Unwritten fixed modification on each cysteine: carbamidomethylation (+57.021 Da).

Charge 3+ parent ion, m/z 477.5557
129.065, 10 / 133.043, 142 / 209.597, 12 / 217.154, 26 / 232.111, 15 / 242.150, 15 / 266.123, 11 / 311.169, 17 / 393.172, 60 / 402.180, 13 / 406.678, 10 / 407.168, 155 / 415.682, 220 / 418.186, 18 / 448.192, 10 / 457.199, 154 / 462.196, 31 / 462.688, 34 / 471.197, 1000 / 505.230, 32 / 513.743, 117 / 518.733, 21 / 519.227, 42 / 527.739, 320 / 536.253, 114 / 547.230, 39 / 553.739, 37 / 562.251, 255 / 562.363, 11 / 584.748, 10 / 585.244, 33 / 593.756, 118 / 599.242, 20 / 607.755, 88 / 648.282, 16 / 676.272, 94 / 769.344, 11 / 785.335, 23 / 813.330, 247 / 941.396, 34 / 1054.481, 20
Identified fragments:
- 217.154: y2
- 418.186: b3
- 209.597: b3++
- 547.230: b4
- 676.272: b5
- 813.330: b6
- 407.168: b6++
- 941.396: b7
- 471.197: b7++
- 1054.481: b8
- 527.739: b8++
- 607.755: b9++
- 462.196: b7-H2O++
- 462.688: b7-NH3++
- 518.733: b8-H2O++
- 519.227: b8-NH3++
- 599.242: b9-NH3++
- 648.282: b10-H2O++
- 785.335: a6
- 242.150: internal QL
- 266.123: internal HQ
- 402.180: internal QLC
- 133.043: immonium C(cam)
Best candidate: RTCEEHQLCVV
Probability correct: 99%
Modifications: only the fixed ones
Monoisotopic mass: 1429.6442 Da
Explained intensity: 66%
Backbone bonds with an ion: 7 of 10
Taxon: Homo sapiens
Peptide ends: one end was not made by the enzyme
Order taken from the database: R1-C3

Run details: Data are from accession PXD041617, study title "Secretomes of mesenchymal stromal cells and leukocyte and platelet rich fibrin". The biological source of the sample is Homo sapiens. Sample details: material: L-PRF conditioned medium; extract: conditioned medium, 3 kDa ultrafiltration. Digestion enzyme: trypsin. Measured on LTQ Orbitrap Elite (HCD).